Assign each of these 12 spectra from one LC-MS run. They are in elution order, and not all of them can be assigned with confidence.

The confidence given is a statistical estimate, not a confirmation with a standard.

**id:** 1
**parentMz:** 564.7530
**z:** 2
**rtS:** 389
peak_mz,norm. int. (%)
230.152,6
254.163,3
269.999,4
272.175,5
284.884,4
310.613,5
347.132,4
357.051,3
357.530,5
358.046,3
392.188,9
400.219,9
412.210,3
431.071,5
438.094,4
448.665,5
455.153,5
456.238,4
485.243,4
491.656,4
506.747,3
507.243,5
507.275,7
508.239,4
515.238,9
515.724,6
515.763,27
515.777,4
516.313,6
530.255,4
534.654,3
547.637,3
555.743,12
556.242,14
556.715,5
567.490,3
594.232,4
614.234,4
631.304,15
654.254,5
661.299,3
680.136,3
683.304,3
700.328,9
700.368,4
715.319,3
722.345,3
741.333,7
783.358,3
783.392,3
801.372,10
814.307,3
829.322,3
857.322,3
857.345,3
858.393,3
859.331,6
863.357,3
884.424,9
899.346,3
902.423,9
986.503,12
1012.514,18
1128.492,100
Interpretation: KTTS(ph)TEEPR (95%)
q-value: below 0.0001
Protein match: Intermembrane lipid transfer protein VPS13D (VPS13D, Q5THJ4)
Location: 2090-2098
Observed mass: 1127.491 Da
Peak identities: 230.152 b2; 254.163 y2-H2O; 272.175 y2; 400.219 b4-H3PO4; 515.763 prec-H3PO4 2+; 530.255 y4; 555.743 prec-H2O 2+; 556.242 prec-NH3 2+; 631.304 y5; 700.328 y6-H3PO4; 801.372 y7-H3PO4; 857.322 b7; 899.346 y7; 902.423 y8-H3PO4; 1128.492 prec

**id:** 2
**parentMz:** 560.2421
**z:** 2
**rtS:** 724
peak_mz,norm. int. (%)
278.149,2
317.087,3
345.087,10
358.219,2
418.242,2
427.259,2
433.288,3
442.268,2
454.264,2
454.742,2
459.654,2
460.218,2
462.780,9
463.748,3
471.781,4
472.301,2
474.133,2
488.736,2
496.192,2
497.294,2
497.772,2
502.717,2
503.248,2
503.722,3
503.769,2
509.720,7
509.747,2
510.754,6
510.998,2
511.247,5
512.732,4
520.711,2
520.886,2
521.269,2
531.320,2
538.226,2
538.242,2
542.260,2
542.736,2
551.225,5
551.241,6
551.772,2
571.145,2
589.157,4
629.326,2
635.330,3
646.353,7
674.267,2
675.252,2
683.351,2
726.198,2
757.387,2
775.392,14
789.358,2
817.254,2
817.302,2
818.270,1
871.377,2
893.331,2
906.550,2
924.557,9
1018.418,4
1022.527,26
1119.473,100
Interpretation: TY(ph)EDIDKR (99%)
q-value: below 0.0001
Protein match: Small ribosomal subunit protein mS22 (MRPS22, P82650)
Location: 249-256
Observed mass: 1118.470 Da
Peak identities: 317.087 a2; 345.087 b2; 418.242 y3; 474.133 b3; 509.720 y7 2+; 511.247 prec-H3PO4 2+; 531.320 y4; 551.241 prec-H2O 2+; 571.145 b4-H2O; 589.157 b4; 629.326 y5-NH3; 646.353 y5; 757.387 y6-H2O; 775.392 y6; 817.254 b6; 1018.418 y7; 1119.473 prec

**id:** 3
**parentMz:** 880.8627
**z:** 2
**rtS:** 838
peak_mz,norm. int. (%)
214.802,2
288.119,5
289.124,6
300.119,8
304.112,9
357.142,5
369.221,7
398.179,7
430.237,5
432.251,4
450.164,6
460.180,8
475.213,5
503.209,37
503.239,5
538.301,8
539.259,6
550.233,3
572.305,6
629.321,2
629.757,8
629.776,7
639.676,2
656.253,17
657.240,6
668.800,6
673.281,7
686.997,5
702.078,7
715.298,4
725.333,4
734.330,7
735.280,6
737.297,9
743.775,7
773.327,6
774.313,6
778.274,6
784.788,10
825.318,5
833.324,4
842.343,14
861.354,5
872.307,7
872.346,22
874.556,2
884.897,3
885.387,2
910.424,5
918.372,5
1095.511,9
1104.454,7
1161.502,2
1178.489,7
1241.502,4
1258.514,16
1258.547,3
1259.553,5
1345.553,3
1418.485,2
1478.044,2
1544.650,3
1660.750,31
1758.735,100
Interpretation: SEAAGSPDQGSTY(ph)SPAR (99%)
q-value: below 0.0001
Protein match: Chloride channel CLIC-like protein 1 (CLCC1, Q96S66)
Location: 519-535
Observed mass: 1759.711 Da
Peak identities: 288.119 b3; 300.119 internal-SPD; 357.142 internal-GSPD; 430.237 y4; 475.213 a6; 503.209 b6; 629.757 y11 2+; 656.253 y5-NH3; 673.281 y5; 715.298 b8; 737.297 y14 2+; 774.313 y6; 861.354 y7; 872.346 prec-NH3 2+; 918.372 y8; 1241.502 y11-NH3; 1258.514 y11; 1345.553 y12; 1418.485 b14; 1544.650 y15

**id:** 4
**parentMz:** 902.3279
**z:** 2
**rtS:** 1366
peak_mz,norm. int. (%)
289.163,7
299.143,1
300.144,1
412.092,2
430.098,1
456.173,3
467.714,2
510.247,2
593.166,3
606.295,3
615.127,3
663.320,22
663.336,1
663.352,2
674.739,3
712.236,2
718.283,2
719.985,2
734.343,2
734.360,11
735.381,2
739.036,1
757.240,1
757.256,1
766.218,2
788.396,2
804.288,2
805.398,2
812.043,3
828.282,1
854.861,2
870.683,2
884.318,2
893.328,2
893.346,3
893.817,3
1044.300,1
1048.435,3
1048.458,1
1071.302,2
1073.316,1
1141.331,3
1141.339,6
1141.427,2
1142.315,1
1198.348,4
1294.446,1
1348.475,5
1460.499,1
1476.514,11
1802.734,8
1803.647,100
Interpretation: YYEGY(ph)Y(ph)AAGPGYGGR (99%)
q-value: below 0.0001
Protein match: Lipoma-preferred partner (LPP, Q93052)
Location: 296-310
Observed mass: 1802.641 Da
Peak identities: 289.163 y3; 299.143 a2; 412.092 internal-EGY(ph)-H2O; 430.098 internal-EGY(ph); 456.173 b3; 593.166 internal-YEGY(ph); 606.295 y6; 615.127 internal-GY(ph)Y(ph)A; 663.320 y7; 674.739 y12 2+; 734.360 y8; 805.398 y9; 893.328 prec-H2O 2+; 893.817 prec-NH3 2+; 1048.435 y10; 1141.331 b8; 1198.348 b9; 1348.475 y12; 1460.499 y13-NH3; 1803.647 prec

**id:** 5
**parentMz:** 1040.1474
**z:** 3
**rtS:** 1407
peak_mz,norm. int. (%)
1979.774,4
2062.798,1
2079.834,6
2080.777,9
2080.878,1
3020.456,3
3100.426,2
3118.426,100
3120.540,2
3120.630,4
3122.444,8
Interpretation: ALAAGADS(ph)PKTEEARPSPAPGPGTPTGT(ph)PTR (10%) / ALAAGADS(ph)PKTEEARPSPAPGPGT(ph)PTGTPTR (10%) / ALAAGADSPKTEEARPS(ph)PAPGPGTPTGT(ph)PTR (5%) / ALAAGADSPKTEEARPS(ph)PAPGPGT(ph)PTGTPTR (5%)
Localization is not certain.
Observed mass: 3117.420 Da
Peak identities for the leading candidate: 3118.426 prec

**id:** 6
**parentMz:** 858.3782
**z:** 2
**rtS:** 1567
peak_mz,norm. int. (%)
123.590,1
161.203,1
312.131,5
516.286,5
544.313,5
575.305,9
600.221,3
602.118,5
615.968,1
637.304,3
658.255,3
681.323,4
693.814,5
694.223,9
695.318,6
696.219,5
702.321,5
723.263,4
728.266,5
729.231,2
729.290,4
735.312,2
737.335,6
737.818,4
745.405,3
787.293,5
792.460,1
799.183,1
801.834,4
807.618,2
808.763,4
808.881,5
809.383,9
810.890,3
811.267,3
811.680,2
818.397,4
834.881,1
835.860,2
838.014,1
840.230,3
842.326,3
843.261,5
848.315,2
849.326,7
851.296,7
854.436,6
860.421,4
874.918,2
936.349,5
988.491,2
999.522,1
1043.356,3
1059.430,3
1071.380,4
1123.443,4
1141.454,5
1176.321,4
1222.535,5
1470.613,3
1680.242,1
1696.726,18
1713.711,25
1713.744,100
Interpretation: IDQY(ph)QGADAVGLEEK (90%)
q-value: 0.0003
Protein match: Thioredoxin-like protein 1 (TXNL1, O43396)
Location: 88-102
Observed mass: 1714.742 Da
Peak identities: 575.305 y5; 728.266 b5; 735.312 y13-H2O 2+; 745.405 y7; 801.834 y14 2+; 809.383 prec-H3PO4 2+; 860.421 y8; 988.491 y10; 1123.443 b10-H2O; 1141.454 b10; 1470.613 y13-NH3

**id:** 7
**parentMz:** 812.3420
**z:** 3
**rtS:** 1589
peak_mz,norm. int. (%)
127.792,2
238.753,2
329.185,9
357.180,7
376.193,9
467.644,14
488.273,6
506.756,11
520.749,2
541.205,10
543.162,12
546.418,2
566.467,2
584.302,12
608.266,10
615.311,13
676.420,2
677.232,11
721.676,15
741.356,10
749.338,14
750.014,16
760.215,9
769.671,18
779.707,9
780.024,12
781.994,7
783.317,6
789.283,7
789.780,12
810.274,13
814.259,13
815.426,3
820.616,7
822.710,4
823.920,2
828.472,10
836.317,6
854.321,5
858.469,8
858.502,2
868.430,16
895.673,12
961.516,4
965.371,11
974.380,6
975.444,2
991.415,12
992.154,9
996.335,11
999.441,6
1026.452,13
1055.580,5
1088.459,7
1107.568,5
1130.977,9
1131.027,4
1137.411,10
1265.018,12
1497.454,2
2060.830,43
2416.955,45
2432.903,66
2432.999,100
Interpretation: SSSLLNQKPEGS(ph)IC(cam)SEDDC(cam)TK (55%) / SSSLLNQKPEGSIC(cam)S(ph)EDDC(cam)TK (15%) / SSSLLNQKPEGSIC(cam)SEDDC(cam)T(ph)K (15%)
Localization is not certain.
Protein match: Histone-lysine N-methyltransferase 2C (KMT2C, Q8NEZ4)
Location: 3786-3806
Observed mass: 2434.004 Da
Peak identities for the leading candidate: 357.180 b4-H2O; 488.273 b5; 584.302 b6-H2O; 789.283 y13 2+; 789.780 y13 2+ iso1; 836.317 y7-H2O; 854.321 y7; 858.469 b8; 965.371 y16-H2O 2+; 974.380 y16 2+; 996.335 y8-H2O; 1130.977 y19 2+; 2060.830 y17

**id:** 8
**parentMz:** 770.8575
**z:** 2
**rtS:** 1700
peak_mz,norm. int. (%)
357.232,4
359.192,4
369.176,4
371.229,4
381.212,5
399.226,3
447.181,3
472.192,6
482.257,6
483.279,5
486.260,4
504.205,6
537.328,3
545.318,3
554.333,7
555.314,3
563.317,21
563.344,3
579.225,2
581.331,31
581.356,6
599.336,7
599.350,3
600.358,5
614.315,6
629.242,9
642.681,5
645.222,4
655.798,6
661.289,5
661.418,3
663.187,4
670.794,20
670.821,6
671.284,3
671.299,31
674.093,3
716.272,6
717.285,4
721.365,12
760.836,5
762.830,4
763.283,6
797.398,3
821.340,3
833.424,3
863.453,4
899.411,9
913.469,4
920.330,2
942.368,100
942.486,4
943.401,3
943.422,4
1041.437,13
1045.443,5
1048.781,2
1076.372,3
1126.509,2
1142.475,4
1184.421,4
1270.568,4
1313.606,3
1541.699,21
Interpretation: SLPTTVPESPNY(ph)R (99%)
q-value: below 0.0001
Protein match: La-related protein 1 (LARP1, Q6PKG0)
Location: 766-778
Observed mass: 1539.700 Da
Peak identities: 371.229 a4; 381.212 b4-H2O; 399.226 b4; 482.257 b5-H2O; 581.331 b6-H2O; 599.336 b6; 629.242 y4; 670.794 y11 2+; 671.299 y11 2+ iso1; 716.272 y5; 942.368 y7; 1041.437 y8; 1142.475 y9

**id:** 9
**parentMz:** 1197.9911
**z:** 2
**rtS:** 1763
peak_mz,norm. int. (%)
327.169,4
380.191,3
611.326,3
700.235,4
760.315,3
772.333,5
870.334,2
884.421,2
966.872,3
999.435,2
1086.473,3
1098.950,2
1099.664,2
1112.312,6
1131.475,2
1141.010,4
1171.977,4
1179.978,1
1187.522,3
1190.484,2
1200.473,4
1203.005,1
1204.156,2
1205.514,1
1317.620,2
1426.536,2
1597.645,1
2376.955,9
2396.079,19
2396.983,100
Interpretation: TPQASTY(ph)SYETSDLC(cam)YTAEK (35%) / TPQASTYSY(ph)ETSDLC(cam)YTAEK (20%) / TPQASTYS(ph)YETSDLC(cam)YTAEK (10%) / TPQAS(ph)TYSYETSDLC(cam)YTAEK (10%)
Localization is not certain.
Observed mass: 2393.968 Da
Peak identities for the leading candidate: 327.169 b3; 380.191 b4-H2O; 884.421 y7; 999.435 y8; 1086.473 y9; 1098.950 y18 2+; 1187.522 y10

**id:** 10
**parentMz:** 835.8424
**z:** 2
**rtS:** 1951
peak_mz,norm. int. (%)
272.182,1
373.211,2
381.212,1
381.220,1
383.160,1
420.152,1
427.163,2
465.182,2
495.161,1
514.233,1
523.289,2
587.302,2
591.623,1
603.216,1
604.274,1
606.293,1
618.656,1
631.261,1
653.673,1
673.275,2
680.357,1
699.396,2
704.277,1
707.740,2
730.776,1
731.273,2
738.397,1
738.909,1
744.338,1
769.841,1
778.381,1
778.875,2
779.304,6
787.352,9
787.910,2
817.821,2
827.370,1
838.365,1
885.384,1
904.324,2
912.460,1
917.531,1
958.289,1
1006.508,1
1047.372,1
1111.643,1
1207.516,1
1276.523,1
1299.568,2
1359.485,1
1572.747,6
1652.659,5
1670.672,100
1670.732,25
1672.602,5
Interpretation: LPSS(ph)PVY(ph)EDAASFK (60%) / LPS(ph)SPVY(ph)EDAASFK (15%) / LPS(ph)S(ph)PVYEDAASFK (10%)
Localization is not certain.
Protein match: Src substrate cortactin (CTTN, Q14247)
Location: 415-428
Observed mass: 1669.670 Da
Peak identities for the leading candidate: 381.212 y3; 465.182 b4; 523.289 y5; 730.776 y12 2+; 731.273 y12 2+ iso1; 779.304 y13 2+; 904.324 b7; 1359.485 b12-H2O; 1670.672 prec

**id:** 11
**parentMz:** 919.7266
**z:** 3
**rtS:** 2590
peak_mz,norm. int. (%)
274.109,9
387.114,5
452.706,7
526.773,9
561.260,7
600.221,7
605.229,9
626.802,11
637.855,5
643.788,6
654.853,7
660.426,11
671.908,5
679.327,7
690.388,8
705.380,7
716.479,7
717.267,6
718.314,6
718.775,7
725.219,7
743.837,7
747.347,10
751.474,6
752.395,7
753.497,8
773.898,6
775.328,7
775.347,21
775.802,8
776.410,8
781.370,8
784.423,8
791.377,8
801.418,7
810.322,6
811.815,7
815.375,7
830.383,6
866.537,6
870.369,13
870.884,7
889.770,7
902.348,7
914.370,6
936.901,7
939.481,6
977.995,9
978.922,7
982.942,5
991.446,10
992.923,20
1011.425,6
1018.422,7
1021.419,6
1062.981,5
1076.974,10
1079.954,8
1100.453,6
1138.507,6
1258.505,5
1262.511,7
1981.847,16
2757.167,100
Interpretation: EAQRDYLDFLDDEEDQGIY(ph)QSK (90%)
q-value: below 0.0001
Protein match: DNA replication licensing factor MCM3 (MCM3, P25205)
Location: 14-35
Observed mass: 2756.158 Da
Peak identities: 605.229 y4; 718.314 y5; 775.347 y6; 810.322 y13 2+; 870.369 b14 2+; 991.446 b8; 1011.425 b17-H2O 2+; 1018.422 y8; 1076.974 b18 2+; 1138.507 b9; 1258.505 y10-H2O; 1262.511 b20 2+

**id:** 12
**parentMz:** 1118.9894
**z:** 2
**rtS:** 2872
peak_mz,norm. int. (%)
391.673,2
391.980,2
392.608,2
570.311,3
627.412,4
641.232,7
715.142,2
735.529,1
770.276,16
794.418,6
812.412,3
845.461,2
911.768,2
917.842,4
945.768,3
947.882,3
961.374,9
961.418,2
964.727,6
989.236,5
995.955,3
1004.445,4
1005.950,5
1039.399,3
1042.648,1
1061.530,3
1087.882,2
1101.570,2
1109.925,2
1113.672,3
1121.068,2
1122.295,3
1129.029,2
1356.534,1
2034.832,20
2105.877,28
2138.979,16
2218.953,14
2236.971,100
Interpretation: KGS(ph)SSNEPSSDSLSS(ph)PTLLAL (30%) / KGSS(ph)SNEPSSDSLSS(ph)PTLLAL (30%) / KGSSS(ph)NEPSSDSLSS(ph)PTLLAL (20%)
Localization is not certain.
Observed mass: 2235.964 Da
Peak identities for the leading candidate: 627.412 y6; 641.232 b6; 770.276 b7; 794.418 y7; 961.374 b18 2+; 1004.445 b20-H3PO4 2+; 1356.534 b13; 2034.832 b19; 2105.877 b20; 2236.971 prec

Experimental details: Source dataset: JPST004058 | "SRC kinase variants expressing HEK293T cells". In terms of species, the sample is from Homo sapiens. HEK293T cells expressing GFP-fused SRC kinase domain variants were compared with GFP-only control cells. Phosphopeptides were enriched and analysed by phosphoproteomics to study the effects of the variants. Lysate digested with EasyPep Mini kit; phosphopeptides enriched with High-Select TiO2 kit; LC-MS/MS. Sample details: strain: HEK293T; material: cell lysate; extract: TiO2 phosphopeptide enrichment. The protease used was trypsin.